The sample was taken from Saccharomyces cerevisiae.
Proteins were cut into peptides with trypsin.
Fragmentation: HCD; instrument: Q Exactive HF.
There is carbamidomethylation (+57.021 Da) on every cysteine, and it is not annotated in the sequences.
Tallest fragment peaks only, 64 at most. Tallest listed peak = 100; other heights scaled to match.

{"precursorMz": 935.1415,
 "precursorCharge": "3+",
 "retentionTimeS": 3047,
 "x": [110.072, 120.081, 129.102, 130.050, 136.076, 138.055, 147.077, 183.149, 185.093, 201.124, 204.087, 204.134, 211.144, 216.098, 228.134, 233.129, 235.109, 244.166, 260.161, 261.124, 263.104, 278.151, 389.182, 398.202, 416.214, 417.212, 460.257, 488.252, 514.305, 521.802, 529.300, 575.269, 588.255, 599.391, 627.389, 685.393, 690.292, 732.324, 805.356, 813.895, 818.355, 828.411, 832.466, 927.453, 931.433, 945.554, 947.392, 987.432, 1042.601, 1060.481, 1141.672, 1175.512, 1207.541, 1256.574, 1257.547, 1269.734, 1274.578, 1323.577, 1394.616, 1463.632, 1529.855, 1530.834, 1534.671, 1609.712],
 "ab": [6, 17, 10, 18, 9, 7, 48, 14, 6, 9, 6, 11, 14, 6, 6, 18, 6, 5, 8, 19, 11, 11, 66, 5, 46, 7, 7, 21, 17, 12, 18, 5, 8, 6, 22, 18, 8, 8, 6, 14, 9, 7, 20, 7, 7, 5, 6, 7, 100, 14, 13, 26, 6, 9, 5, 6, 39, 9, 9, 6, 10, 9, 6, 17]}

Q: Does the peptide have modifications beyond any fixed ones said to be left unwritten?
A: No reportable modification.

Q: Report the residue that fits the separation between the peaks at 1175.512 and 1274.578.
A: The peaks are 99.066 apart, matching valine (V) with residue mass 99.068.

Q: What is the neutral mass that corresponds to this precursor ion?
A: Take the m/z, subtract 1.00728, multiply what remains by 3, and you get 2802.403 Da.

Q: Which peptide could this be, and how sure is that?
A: STEEKDQLEDVPYQVPLFGVLPDGK
Chance of being right: 0.99

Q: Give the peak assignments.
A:
120.081 → immonium F
129.102 → y1-H2O
136.076 → immonium Y
183.149 → int. PL-CO
204.134 → y2
211.144 → int. PL
228.134 → int. QV
233.129 → int. PY-CO
261.124 → int. PY
389.182 → int. PYQ
398.202 → y4-H2O
416.214 → y4
488.252 → int. VPYQ
514.305 → int. PLFGV
521.802 → y10 2+
529.300 → y5
575.269 → b5
588.255 → b10 2+
627.389 → int. PLFGVL
685.393 → y7
690.292 → b6
818.355 → b7
832.466 → y8
931.433 → b8
945.554 → y9
1042.601 → y10
1060.481 → b9
1141.672 → y11
1175.512 → b10
1256.574 → b11-H2O
1257.547 → b11-NH3
1269.734 → y12
1274.578 → b11
1529.855 → y14
1534.671 → b13

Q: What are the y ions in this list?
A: y2, y4, y5, y7, y8, y9, y10, y11, y12 and y14.

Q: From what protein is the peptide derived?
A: Protein TMA108 (TMA108, P40462), residues 520 to 544.

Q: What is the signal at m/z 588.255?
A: The peak at m/z 588.255 is assigned to b10 2+, which represents the first 10 residues (STEEKDQLED), charge 2+.

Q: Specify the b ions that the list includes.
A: b5, b6, b7, b8, b9, b10, b11 and b13.